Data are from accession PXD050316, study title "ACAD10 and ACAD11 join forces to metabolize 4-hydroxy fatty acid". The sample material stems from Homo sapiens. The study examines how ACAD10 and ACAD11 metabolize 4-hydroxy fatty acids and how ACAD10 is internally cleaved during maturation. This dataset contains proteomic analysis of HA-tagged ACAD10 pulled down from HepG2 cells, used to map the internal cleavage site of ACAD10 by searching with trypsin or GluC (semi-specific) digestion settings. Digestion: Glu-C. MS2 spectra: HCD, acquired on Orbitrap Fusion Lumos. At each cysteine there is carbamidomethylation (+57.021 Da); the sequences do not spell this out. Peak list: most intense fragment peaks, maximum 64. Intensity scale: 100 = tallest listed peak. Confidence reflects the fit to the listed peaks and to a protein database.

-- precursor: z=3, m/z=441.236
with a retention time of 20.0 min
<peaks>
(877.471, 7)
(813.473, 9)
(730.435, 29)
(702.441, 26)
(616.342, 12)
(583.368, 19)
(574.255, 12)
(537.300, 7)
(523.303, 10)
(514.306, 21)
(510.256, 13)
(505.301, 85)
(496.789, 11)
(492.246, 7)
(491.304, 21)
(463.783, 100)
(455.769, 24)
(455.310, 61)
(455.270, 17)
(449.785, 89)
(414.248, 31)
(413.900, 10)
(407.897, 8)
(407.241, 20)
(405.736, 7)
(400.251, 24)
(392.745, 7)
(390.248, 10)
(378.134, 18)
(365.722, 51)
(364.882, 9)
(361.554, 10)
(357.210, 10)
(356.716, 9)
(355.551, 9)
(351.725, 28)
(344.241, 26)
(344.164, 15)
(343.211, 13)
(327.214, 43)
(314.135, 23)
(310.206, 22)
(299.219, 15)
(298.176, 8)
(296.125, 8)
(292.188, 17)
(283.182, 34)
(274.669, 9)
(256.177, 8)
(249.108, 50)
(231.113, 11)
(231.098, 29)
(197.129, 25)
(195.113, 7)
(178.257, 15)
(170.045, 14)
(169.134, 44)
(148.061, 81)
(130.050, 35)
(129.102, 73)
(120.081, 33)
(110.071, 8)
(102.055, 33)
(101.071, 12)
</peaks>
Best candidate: RVAKQFPVM(+15.99)TE
Estimated confidence: near certain
Mods: oxidation on M9
Theoretical neutral mass: 1320.6860 Da
Bonds covered: 9 of 10
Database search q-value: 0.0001
Taxon: Homo sapiens
Neutral mass: 1320.686 Da
Order taken from the database: R1-V2
Ion assignments: 463.78: b8++, 148.06: y1+, 455.31: b4+, 365.72: b6++, 249.11: y2+, 169.13: PV-CO internal, 327.21: b3+, 130.05: y1-H2O+, 283.18: b5-H2O++, 120.08: b2-NH3++, 102.06: Imm-E, 414.25: b7++, 231.10: y2-H2O+, 730.44: b6+, 702.44: a6+, 197.13: PV internal, 583.37: b5+, 378.13: y3-H2O+, 455.27: b8-NH3++, 292.19: b5++, 299.22: a3+, 344.16: PVM(+15.99) internal, 101.07: Imm-Q, 574.26: y5-H2O+, 357.21: b6-NH3++, 356.72: b6-H2O++, 256.18: b2+, 537.30: b9++, 405.74: b7-NH3++